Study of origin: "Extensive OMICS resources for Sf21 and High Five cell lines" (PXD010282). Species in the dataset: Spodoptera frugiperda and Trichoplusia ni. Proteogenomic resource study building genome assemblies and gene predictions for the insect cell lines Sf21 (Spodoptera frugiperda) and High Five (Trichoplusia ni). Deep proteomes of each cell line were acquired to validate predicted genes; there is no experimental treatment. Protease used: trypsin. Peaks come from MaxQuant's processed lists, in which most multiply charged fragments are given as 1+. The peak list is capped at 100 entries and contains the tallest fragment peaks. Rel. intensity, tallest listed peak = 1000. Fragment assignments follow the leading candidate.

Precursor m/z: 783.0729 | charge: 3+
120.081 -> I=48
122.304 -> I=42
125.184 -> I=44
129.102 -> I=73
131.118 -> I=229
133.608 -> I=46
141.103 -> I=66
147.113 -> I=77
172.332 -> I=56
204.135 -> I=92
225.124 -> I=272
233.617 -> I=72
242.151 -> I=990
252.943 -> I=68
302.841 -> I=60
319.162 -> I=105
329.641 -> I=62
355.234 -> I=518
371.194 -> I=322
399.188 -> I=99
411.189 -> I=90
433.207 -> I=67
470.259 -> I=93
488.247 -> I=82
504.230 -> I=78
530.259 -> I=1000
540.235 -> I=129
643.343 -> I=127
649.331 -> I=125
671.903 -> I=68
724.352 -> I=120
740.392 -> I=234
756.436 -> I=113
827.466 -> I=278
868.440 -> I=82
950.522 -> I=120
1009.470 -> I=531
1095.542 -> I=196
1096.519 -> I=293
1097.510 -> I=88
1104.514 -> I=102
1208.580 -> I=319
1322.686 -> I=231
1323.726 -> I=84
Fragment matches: 129.102 is y1-H2O, 147.113 is y1, 225.124 is b2-NH3, 242.151 is b2, 319.162 is y3, 371.194 is b3, 399.188 is PTEA internal, 411.189 is PPTD internal, 433.207 is y4, 470.259 is b4, 530.259 is y5, 540.235 is PPTDE internal, 643.343 is y6, 740.392 is y14 2+, 756.436 is y7, 827.466 is y8, 868.440 is b8
Peptide: IQEVPTEAPPTDEIAIIPNGDK (prob. 0.99)
Theoretical neutral mass: 2346.1955 Da
Bond coverage: 11 of 21
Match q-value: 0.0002
Order not shown by the fragments: I1-Q2, P5-A8, P9-I14, G20-D21